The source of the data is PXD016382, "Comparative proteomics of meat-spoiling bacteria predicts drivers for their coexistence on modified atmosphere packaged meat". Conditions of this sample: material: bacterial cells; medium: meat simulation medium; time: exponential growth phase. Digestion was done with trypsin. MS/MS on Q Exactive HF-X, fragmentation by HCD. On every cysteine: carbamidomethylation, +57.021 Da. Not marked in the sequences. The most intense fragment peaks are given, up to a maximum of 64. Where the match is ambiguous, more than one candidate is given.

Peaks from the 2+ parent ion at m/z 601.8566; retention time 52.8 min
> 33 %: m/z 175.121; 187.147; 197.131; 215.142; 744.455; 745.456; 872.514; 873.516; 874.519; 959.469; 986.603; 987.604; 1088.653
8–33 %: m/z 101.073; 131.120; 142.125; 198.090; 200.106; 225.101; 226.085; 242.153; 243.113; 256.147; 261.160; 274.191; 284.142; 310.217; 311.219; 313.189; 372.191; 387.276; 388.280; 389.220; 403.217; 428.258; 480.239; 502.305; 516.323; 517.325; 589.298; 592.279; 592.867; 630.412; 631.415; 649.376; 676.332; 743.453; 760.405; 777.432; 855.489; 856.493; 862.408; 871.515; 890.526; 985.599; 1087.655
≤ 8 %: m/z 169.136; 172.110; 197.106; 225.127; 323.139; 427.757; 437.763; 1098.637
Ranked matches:
- QALLQFIQNK, highly likely
Formula: C55H91N15O15
Mass error: +13.9 ppm
Share of listed intensity explained: 9%
Bonds covered: 7 of 9
Protein: Glycosyl hydrolase family 8 (CKN69_04595, A0A7Z8D0F1)
Protein positions: 66-75
Assigned peaks: a1 (101.073); y5 (649.376); y3 (389.220); y2 (261.160); b3 (313.189); y4 (502.305); b2 (200.106); y6 (777.432); y3-NH3 (372.191); y7 (890.526); y6-NH3 (760.405); a2 (172.110)
Probable second peptide in the scan: QNPWSWPMR, 2+, precursor 601.29. Ions: y1 (175.121); b2 (243.113); y3 (403.217); y4 (589.298); y5 (676.332); y7 (959.469)